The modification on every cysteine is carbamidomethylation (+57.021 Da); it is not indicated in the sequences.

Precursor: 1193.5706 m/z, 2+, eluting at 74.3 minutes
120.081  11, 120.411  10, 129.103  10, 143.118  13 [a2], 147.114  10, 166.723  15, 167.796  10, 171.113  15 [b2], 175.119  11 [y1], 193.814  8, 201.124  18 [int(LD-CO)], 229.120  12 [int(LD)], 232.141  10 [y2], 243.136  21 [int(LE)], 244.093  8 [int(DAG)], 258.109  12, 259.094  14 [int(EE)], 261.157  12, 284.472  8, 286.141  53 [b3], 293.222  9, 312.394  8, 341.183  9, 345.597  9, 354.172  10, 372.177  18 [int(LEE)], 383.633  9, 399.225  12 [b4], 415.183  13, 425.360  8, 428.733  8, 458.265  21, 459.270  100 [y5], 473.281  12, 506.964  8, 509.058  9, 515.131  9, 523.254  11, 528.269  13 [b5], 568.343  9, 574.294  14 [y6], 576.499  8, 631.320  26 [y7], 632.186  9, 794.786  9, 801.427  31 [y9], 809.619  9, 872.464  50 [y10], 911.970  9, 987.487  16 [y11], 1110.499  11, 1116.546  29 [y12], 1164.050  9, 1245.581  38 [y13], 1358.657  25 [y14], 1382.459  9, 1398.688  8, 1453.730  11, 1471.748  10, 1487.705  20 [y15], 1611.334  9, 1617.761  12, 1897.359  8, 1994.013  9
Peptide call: GLDLEELEEIEEDAGLGN[+0.9840]GGLGR [50%] / GLDIEELEEIEEDAGLGN[+0.9840]GGLGR [50%]
Neutral mass: 2385.127 Da

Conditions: Sample origin: Homo sapiens. Sample conditions: clinical group: histologically normal; time: adult; material: liver; extract: basic reversed-phase peptide fractionation; method: basic reversed-phase fractionation, LTQ Orbitrap Velos; fraction: 08. These are HCD spectra.